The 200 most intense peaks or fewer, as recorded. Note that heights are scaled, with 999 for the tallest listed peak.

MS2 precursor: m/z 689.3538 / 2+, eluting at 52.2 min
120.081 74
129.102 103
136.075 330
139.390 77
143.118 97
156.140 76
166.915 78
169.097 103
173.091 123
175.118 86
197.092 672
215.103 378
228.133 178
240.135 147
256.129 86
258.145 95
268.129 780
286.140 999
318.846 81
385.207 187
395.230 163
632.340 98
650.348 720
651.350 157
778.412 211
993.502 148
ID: [Acetyl]-ATAVSQGAPGTTFK - 90%
Monoisotopic mass: 1376.6936 Da
Mass error: -0.4 ppm
Backbone bonds with an ion: 6 of 13
Species: Aspergillus fumigatus
Matched peaks:
| m/z | ion |
|---|---|
| 395.230 | y3 |
| 650.348 | y6 |
| 778.412 | y8 |
| 993.502 | y10 |
| 215.103 | b2 |
| 286.140 | b3 |
| 385.207 | b4 |
| 129.102 | y1-H2O |
| 632.340 | y6-H2O |
| 197.092 | b2-H2O |
| 268.129 | b3-H2O |
| 258.145 | a3 |
| 169.097 | int AP |
| 173.091 | int TA |
| 256.129 | int PGT |
| 120.081 | imm(F) |
| 651.350 | y6 iso1 |

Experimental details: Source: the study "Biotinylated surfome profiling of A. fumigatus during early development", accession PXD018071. The sample analysed here came from Aspergillus fumigatus CEA10. Recorded for this sample: strain: CEA10; extract: SDS buffer extract. Proteins were proteolysed with trypsin. Note that the instrument was Q Exactive HF.